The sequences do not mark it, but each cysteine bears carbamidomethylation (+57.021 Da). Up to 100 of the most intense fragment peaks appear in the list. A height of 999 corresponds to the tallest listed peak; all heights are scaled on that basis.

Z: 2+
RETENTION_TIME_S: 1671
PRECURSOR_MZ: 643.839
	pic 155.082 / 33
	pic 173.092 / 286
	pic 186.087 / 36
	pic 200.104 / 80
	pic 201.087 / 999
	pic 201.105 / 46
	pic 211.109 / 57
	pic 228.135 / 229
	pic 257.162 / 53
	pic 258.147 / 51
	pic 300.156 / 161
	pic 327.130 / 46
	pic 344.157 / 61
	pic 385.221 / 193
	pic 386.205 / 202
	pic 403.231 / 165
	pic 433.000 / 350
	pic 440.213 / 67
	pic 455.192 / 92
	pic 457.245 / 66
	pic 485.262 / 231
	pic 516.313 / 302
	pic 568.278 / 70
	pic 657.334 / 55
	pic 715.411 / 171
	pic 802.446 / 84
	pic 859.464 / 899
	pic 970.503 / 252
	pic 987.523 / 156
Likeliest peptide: AEVQGSAQIQQK (99%)
Modified residues: none; Calculated monoisotopic mass: 1285.6626 Da; Backbone bonds with an ion: 7 of 11; Source protein: Chaperone protein ClpB (clpB, Q9HVN5); Position in protein: 467-478; Species: Pseudomonas aeruginosa; Measured neutral mass: 1285.663 Da; Order not shown by the fragments: A1-E2, A7-Q8, Q10-K12
Labelled peaks: y3 +QQK 403.231 | y4 +I 516.313 | y6 +AQ 715.411 | y7 +S 802.446 | y8 +G 859.464 | y9 +Q 987.523 | b2 +AE 201.087 | b3 +V 300.156 | y2-H2O 257.162 | y2-NH3 258.147 | y3-H2O 385.221 | y3-NH3 386.205 | y9-NH3 970.503 | y9-H2O^2 485.262 | a2 173.092 | int QG 186.087 | int AQ 200.104 | int VQ 228.135 | int QGSA 344.157

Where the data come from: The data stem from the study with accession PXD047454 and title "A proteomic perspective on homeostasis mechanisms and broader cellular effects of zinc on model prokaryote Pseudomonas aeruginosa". Organism(s): Pseudomonas aeruginosa PAO1. Experimental condition: material: cells; medium: M9 minimal medium; time: 16 h (mid-log phase). Enzyme used for proteolysis: trypsin. The mass spectrometer used for acquisition was Q Exactive.